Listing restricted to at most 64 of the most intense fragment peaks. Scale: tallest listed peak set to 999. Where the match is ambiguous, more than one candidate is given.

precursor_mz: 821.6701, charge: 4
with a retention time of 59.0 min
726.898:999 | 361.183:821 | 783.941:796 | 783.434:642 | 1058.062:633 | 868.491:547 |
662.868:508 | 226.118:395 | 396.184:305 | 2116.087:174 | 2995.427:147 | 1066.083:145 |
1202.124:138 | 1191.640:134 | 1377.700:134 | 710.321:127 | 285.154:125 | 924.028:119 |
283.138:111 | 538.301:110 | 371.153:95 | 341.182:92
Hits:
#1 GPSGEAGTAGPP[Oxidation]GTP[Oxidation]GPQGLLGAP[Oxidation]GILGLPGSRGER (confidence 0.20)
#2 GPSGEAGTAGPP[Oxidation]GTP[Oxidation]GPQGLLGAPGILGLP[Oxidation]GSRGER (confidence 0.15)
Fragment ions, taking the likeliest candidate:
726.898 y15^2+
361.183 y3
783.941 y16^2+ isotope
783.434 y16^2+
868.491 y18^2+
662.868 y13^2+
226.118 internal-PQ
396.184 internal-P[Oxidation]GPQ
1066.083 y22^2+
283.138 internal-GPQ
371.153 internal-PSGE

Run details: This sample is of Homo sapiens origin. Cryo-milled skin was extracted step-wise into a cellular fraction (NaCl/CHAPS), a soluble ECM fraction (chaotrope) and an insoluble ECM fraction (CNBr digest). Each fraction was digested by FASP with trypsin and analysed by nanoLC C18 120-min gradient on an LTQ Orbitrap Velos with top-20 CID. Conditions of this sample: material: skin, hip; extract: insoluble ECM fraction (CNBr digest). Cleavage enzyme: trypsin. Measured on LTQ Orbitrap Velos.